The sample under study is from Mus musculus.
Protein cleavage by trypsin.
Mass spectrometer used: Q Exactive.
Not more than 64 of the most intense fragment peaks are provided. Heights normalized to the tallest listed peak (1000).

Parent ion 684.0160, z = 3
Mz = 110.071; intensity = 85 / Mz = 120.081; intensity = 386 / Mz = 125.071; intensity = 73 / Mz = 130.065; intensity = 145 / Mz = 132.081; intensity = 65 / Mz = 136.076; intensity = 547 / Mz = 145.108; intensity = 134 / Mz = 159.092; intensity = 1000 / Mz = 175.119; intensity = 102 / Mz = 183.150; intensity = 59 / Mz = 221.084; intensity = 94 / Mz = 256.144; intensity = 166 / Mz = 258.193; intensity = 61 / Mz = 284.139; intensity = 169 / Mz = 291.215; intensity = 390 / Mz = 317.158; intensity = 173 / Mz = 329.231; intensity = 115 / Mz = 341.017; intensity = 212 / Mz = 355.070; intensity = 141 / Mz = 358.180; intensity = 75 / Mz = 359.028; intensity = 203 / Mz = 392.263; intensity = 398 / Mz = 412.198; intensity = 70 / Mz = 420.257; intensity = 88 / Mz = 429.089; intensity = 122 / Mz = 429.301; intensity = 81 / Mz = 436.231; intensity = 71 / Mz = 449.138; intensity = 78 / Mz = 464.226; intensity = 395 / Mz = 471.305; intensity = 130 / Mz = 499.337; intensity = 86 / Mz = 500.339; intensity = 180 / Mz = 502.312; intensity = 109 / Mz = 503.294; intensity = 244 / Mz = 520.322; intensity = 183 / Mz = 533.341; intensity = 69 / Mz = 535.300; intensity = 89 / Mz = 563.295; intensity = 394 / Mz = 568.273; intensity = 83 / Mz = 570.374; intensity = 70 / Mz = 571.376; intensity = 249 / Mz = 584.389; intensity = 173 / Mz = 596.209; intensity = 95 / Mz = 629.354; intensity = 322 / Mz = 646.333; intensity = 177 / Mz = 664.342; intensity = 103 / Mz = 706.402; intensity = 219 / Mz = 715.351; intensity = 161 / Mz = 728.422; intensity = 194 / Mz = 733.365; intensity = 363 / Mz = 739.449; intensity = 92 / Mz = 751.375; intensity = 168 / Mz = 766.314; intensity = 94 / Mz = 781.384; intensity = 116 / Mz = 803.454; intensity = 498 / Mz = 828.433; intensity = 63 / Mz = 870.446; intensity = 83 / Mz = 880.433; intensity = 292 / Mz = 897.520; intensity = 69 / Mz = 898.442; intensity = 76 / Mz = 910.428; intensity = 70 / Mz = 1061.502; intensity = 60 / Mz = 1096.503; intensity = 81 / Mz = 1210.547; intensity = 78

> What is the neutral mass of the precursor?
2049.026 Da [(m/z − 1.00728) × 3].

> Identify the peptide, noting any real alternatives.
#1 [iTRAQ4plex]-GDFVTSFYWPWQTK[iTRAQ4plex] (confidence 99%)

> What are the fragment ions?
159.092 immonium W; 136.076 immonium Y; 803.454 y5; 392.263 y2; 464.226 b3; 563.295 b4; 291.215 y1; 120.081 immonium F; 733.365 b6-H2O; 880.433 b7-H2O; 503.294 y3-NH3; 706.402 y4; 520.322 y3; 646.333 b5-H2O; 317.158 b2; 284.139 int WP; 751.375 b6; 256.144 int WP-CO; 145.108 intact tag; 502.312 y3-H2O; 664.342 b5; 535.300 a4; 870.446 a7; 898.442 b7; 436.231 a3; 412.198 int PWQ; 1061.502 b8

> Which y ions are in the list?
y1, y2, y3, y4 and y5.

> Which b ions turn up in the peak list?
b2, b3, b4, b5, b6, b7 and b8.